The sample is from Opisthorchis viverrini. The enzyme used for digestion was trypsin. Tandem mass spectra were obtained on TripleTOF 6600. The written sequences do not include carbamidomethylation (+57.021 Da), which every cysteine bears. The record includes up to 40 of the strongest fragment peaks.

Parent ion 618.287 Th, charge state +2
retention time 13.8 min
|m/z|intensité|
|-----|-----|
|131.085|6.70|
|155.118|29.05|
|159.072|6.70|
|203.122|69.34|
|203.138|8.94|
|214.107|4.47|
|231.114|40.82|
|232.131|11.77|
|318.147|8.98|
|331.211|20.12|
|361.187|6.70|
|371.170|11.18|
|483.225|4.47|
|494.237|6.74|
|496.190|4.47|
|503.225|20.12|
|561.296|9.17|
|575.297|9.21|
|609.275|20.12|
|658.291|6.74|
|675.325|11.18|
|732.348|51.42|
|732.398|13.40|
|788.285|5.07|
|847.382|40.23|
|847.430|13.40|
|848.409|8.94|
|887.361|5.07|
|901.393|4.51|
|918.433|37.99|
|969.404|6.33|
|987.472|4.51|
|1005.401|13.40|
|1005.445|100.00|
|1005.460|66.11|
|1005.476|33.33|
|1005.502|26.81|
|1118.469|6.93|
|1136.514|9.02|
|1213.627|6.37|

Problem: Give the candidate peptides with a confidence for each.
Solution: VMSADGNTEVGR
Posterior probability: 0.99
Lower-ranked matches: none close

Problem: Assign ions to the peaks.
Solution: 331.211 y3 | 561.296 y5 | 847.382 y8 | 918.433 y9 | 1005.460 y10 | 503.225 y10++ | 1136.514 y11 | 231.114 b2 | 318.147 b3 | 901.393 y9-NH3 | 494.237 y10-H2O++ | 1118.469 y11-H2O | 371.170 b4-H2O | 887.361 b9-H2O | 203.122 a2 | 609.275 precursor-H2O++

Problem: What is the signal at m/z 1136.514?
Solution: m/z 1136.514 is due to y11, that is, the last 11 residues (MSADGNTEVGR), charge 1+.

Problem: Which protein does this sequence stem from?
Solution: Phospholipid scramblase (X801_08982, A0A1S8WL92), residues 327 to 338; the same sequence is also encoded elsewhere (other genes: 1).

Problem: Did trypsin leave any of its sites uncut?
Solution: No missed cleavages.

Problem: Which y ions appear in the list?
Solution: y3, y5, y8, y9, y10 and y11.